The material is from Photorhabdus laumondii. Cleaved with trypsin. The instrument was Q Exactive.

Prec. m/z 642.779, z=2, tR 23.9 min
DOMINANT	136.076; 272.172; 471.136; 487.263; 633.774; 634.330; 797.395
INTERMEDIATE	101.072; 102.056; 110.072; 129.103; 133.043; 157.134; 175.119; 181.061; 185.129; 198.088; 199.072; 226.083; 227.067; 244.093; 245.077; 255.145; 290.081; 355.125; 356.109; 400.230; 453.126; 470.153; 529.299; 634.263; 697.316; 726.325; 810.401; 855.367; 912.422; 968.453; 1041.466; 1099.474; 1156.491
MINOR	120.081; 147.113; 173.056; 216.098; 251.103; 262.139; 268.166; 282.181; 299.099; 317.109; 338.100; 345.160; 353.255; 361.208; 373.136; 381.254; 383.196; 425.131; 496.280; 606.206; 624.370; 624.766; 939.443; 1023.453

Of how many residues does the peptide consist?
The peptide is 10 residues long.

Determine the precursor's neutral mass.
Evaluating 2 × (m/z − 1.00728) gives 1283.543 Da.

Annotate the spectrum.
175.119 -> y1 +R | 272.172 -> y2 +P | 400.230 -> y3 +Q | 487.263 -> y4 +S | 634.330 -> y5 +F | 797.395 -> y6 +Y | 912.422 -> y7 +D | 1041.466 -> y8 +E | 1156.491 -> y9 +D | 244.093 -> b2 +QD | 373.136 -> b3 +E | 255.145 -> y2-NH3 | 1023.453 -> y8-H2O | 226.083 -> b2-H2O | 227.067 -> b2-NH3 | 355.125 -> b3-H2O | 356.109 -> b3-NH3 | 470.153 -> b4-H2O | 471.136 -> b4-NH3 | 101.072 -> a1 | 216.098 -> a2 | 633.774 -> prec-H2O(2+) | 634.263 -> prec-NH3(2+) | 245.077 -> int. DE | 102.056 -> Imm-E | 120.081 -> Imm-F | 136.076 -> Imm-Y

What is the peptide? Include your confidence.
- QDEDYFSQPR (secure, 99%)
Likely co-fragmented peptide: ALC[Carbamidomethyl]EINSDAYK, 2+, precursor 642.30. Ions: 147.113 -> y1 | 185.129 -> b2 | 345.160 -> b3 | 697.316 -> y6 | 810.401 -> y7 | 939.443 -> y8 | 1099.474 -> y9